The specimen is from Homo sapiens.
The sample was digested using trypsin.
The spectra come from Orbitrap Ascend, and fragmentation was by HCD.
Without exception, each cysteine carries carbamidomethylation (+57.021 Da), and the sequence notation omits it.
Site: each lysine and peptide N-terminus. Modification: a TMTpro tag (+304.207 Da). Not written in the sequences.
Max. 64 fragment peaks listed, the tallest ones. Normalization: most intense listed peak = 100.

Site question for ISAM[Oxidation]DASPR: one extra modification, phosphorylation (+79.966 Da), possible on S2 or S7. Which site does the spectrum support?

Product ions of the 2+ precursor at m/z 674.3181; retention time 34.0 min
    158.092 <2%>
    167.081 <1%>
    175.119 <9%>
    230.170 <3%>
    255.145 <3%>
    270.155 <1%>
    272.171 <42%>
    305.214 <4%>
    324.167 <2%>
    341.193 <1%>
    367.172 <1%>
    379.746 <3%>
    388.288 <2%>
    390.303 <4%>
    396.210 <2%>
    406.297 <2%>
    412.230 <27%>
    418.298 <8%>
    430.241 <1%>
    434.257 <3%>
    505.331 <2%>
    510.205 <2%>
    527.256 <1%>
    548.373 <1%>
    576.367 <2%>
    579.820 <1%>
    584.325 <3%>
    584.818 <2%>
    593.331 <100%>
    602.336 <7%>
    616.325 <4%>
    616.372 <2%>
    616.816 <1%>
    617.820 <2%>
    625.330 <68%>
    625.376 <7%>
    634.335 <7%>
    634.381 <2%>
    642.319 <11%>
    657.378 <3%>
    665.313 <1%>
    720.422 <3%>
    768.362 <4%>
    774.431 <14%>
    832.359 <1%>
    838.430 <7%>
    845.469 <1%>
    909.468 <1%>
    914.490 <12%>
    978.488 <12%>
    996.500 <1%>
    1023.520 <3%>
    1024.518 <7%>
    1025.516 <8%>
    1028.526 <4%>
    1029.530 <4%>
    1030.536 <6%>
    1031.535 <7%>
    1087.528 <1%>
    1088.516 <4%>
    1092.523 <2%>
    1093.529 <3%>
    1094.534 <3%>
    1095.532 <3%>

The modification must be on S7, not on S2, to fit b2 at 505.331, b3 at 576.367 and b5 at 838.430. site: S7 | peptide: ISAM[Oxidation]DAS[Phospho]PR.

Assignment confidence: confident
Assignments: 625.330 -> p-98^2, 272.171 -> y2, 412.230 -> y4-98, 774.431 -> b5-64, 978.488 -> b7-98, 642.319 -> p-64^2, 175.119 -> y1, 418.298 -> b1, 838.430 -> b5, 305.214 -> tag ion, 390.303 -> a1, 255.145 -> y2-17, 576.367 -> b3, 505.331 -> b2, 158.092 -> y1-17, 510.205 -> y4, 832.359 -> y8-98, 548.373 -> a3, 665.313 -> p-18^2, 909.468 -> b6, 527.256 -> y5-98, 341.193 -> y3-98, 845.469 -> b6-64